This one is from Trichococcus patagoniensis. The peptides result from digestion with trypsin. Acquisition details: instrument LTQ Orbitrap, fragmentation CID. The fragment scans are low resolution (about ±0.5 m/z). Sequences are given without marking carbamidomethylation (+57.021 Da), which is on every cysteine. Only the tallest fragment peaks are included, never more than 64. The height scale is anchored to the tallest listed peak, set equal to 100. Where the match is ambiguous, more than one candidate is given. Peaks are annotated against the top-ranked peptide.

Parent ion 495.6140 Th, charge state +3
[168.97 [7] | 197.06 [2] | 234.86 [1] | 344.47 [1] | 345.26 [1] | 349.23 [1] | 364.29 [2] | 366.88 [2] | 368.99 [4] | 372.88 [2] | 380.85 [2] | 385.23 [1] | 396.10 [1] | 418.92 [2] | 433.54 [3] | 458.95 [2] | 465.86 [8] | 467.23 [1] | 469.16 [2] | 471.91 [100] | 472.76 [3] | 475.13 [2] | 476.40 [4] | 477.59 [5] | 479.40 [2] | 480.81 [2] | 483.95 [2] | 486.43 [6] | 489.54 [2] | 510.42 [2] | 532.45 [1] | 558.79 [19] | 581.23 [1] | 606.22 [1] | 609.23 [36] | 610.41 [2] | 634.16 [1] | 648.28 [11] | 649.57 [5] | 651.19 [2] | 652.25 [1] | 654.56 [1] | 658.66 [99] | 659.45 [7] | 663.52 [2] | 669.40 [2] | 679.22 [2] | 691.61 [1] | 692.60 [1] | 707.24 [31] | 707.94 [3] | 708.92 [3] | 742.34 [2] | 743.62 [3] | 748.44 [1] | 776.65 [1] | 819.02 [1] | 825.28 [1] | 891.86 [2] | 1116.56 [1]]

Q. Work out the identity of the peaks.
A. {"y6": 648.28, "y10²⁺": 558.79, "y10³⁺": 372.88, "y11²⁺": 609.23, "y12²⁺": 658.66, "y13²⁺": 707.24, "y13³⁺": 471.91, "b2": 168.97, "b4": 368.99, "b5 or y13-H2O³⁺": 465.86, "precursor-H2O³⁺": 489.54}

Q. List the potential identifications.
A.
1) APVTPWGKPALGYK - confident

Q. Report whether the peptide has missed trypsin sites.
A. There are none.